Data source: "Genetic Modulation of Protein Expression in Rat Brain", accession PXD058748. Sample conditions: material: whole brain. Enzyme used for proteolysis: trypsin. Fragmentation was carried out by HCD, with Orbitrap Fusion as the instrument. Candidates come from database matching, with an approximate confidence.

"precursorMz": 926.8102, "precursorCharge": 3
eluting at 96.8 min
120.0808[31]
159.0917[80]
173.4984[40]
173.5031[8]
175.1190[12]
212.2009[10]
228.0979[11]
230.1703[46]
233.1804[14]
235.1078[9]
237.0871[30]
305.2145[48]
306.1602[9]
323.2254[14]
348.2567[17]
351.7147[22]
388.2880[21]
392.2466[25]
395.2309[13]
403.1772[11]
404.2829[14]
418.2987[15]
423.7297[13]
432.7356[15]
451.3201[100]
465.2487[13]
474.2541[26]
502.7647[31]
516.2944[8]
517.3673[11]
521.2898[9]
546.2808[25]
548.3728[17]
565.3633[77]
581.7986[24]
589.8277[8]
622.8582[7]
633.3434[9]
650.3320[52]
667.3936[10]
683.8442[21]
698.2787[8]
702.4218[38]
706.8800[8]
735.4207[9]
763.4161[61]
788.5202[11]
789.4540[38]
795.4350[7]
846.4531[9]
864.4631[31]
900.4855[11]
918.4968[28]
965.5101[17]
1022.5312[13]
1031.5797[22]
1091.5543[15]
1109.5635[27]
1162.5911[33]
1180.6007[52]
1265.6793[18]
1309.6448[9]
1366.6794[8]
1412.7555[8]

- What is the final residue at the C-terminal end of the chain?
  The residue is lysine (K).

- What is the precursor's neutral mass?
  Neutral mass: 2777.409 Da; formula: (m/z − 1.00728) × 3.

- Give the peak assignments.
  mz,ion
451.3201,y(1)
565.3633,y(2)
702.4218,y(3)
351.7147,y(3)++
789.4540,y(4)
395.2309,y(4)++
918.4968,y(5)
1031.5797,y(6)
516.2944,y(6)++
589.8277,y(7)++
1265.6793,y(8)
633.3434,y(8)++
1412.7555,y(9)
706.8800,y(9)++
392.2466,b(1)
521.2898,b(2)
650.3320,b(3)
763.4161,b(4)
864.4631,b(5)
965.5101,b(6)
1022.5312,b(7)
1109.5635,b(8)
1180.6007,b(9)
1366.6794,b(10)
900.4855,y(5)-H2O
846.4531,b(5)-H2O
1091.5543,b(8)-H2O
1162.5911,b(9)-H2O
735.4207,a(4)
235.1078,int(FS)
120.0808,Imm-F
159.0917,Imm-W
305.2145,tag ion

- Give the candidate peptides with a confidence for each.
  [TMTpro]-SEEITTGSAWFSFLESHNK[TMTpro] - high

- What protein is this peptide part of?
  Astrocytic phosphoprotein PEA-15 (Pea15, Q5U318), residues 36 to 54.

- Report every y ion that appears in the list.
  y1, y2, y3, y4, y5, y6, y7, y8 and y9.

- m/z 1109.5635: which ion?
  Assignment for m/z 1109.5635: b(8), i.e. the first 8 residues (SEEITTGS), charge 1+.